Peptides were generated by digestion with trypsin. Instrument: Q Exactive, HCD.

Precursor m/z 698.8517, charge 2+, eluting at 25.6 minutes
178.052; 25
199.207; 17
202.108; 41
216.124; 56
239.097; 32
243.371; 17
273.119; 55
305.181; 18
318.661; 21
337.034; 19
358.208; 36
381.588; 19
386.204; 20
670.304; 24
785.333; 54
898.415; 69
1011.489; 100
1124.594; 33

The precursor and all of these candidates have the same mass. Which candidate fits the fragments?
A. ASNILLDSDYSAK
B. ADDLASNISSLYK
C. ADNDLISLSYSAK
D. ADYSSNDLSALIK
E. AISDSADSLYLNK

Answer: A
Matched b and y ions stand at 8 for A, 0 for B, 1 for C, 0 for D and 0 for E.

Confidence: confident, 99%
Peaks accounted for: 305.181 is y3, 670.304 is y6, 785.333 is y7, 898.415 is y8, 1011.489 is y9, 1124.594 is y10, 273.119 is b3, 386.204 is b4, 358.208 is a4